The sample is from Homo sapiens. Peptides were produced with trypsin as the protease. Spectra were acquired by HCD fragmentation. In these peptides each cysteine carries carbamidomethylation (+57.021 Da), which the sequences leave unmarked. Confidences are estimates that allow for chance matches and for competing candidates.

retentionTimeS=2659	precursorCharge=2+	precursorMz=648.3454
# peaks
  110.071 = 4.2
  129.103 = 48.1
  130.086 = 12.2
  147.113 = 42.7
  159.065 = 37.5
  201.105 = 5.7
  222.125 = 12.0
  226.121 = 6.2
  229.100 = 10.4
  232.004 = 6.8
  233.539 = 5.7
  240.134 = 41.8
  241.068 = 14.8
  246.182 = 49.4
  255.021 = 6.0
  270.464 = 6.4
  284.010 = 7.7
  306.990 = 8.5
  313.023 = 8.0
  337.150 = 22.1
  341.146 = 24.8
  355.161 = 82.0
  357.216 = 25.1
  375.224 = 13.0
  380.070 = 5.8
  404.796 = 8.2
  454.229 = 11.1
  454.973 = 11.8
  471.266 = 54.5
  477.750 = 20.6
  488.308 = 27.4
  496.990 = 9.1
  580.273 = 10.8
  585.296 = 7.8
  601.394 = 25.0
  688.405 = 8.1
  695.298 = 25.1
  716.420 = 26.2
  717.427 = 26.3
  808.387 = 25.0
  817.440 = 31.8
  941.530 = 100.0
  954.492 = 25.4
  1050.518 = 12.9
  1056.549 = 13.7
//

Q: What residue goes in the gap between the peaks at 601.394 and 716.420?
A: Observed 115.026, residue mass 115.027, matched to aspartate (D).

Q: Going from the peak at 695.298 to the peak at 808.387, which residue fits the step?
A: For a gap of 113.089, the match is leucine or isoleucine (L/I), with residue mass 113.084.

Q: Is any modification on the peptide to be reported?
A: Yes. Mods: cyclisation to pyroglutamate on the N-terminus.

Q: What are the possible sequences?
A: {"(pyro)-QKDPQDILEVK": 0.99}

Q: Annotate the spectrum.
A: y1-H2O at 129.103, y1-NH3 at 130.086, y1 at 147.113, b2-H2O at 222.125, int(PQ) at 226.121, b2 at 240.134, y2 at 246.182, b3-H2O at 337.150, int(DPQ) at 341.146, b3 at 355.161, y3-H2O at 357.216, y3 at 375.224, int(PQDI) at 454.229, y8 2+ at 471.266, y4 at 488.308, b5 at 580.273, y5 at 601.394, b6 at 695.298, y6 at 716.420, b7 at 808.387, y8 at 941.530, b9 at 1050.518, y9 at 1056.549

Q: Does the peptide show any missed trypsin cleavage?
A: Missed cleavages: 1; C-terminal to K2.